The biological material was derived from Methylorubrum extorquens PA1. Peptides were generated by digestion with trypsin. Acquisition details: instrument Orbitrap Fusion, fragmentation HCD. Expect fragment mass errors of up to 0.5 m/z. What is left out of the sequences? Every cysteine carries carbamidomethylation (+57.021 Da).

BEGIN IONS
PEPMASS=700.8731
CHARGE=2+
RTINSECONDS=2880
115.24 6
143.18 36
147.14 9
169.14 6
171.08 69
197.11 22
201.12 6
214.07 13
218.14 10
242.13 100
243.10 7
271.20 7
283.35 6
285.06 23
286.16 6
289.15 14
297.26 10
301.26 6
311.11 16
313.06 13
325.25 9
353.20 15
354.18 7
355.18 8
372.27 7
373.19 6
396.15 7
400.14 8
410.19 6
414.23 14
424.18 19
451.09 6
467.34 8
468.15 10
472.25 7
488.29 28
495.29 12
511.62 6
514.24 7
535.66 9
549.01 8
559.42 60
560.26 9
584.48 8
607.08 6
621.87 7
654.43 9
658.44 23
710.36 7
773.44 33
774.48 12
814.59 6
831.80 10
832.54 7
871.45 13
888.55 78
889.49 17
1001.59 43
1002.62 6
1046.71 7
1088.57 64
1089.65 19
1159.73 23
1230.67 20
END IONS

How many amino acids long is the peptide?
Residue count: 15.

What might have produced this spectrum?
VAAASLDDVAAQAAK (firm)

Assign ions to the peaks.
y1 147.14; y2 218.14; y3 289.15; y5 488.29; y6 559.42; y7 658.44; y8 773.44; y9 888.55; y10 1001.59; y11 1088.57; y12 1159.73; y13 1230.67; b2 171.08; b3 242.13; b5 400.14; y2-NH3 201.12; y3-H2O 271.20; y9-NH3 871.45; b6-H2O 495.29; a2 143.18; a3 214.07; a5 372.27; y6 M+1 560.26; y8 M+1 774.48; y9 M+1 889.49; y10 M+1 1002.62; y11 M+1 1089.65

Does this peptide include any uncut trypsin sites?
No site was missed.

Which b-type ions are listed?
b2, b3 and b5.